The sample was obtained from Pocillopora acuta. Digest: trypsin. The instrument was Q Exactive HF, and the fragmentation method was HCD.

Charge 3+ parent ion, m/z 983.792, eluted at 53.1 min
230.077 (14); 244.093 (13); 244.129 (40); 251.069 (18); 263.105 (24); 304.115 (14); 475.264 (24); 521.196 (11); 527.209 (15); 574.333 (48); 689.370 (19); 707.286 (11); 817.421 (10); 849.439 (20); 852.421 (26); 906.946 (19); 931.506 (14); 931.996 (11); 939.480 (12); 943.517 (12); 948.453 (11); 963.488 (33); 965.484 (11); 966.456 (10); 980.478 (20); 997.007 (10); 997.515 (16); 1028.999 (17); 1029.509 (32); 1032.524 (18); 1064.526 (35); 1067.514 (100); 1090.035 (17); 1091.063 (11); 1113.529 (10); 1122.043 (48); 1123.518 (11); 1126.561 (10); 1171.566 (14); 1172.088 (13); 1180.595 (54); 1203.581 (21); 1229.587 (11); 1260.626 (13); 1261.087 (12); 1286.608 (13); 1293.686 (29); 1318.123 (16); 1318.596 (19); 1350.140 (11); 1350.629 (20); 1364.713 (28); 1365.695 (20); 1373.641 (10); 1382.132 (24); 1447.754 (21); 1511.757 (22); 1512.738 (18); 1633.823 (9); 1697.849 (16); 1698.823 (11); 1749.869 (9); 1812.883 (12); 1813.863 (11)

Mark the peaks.
475.26  y4
574.33  y5 +V
689.37  y6 +D
852.42  y7 +Y
980.48  y8 +Q
1067.51  y9 +S
1180.60  y10 +I
1293.69  y11 +L
1364.71  y12 +A
1511.76  y13 +M[Oxidation]
1697.85  y15 +SV
849.44  y15^2+
1812.88  y16 +D
906.95  y16^2+
963.49  y17^2+ +L
1029.00  y18^2+ +M
1064.53  y19^2+ +A
1122.04  y20^2+ +D
1203.58  y21^2+ +Y
1318.12  y23^2+ +DN
1382.13  y25^2+ +GA
244.13  b3 +SVG
1447.75  y13-CH4SO
997.01  y18-CH4SO^2+
1032.52  y19-CH4SO^2+
1090.04  y20-CH4SO^2+
1113.53  y20-NH3^2+
1171.57  y21-CH4SO^2+
1350.14  y25-CH4SO^2+
1373.64  y25-NH3^2+
527.21  b6-NH3
230.08  internal DN
244.09  internal GAD
997.52  y18-CH4SO^2+ iso1
1029.51  y18^2+ iso1

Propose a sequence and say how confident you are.
1. SVGADNYDAMLDSVM[Oxidation]ALISQYDVGRDK (99%)

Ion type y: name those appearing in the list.
y4, y5, y6, y7, y8, y9, y10, y11, y12, y13, y15, y16, y17, y18, y19, y20, y21, y23 and y25.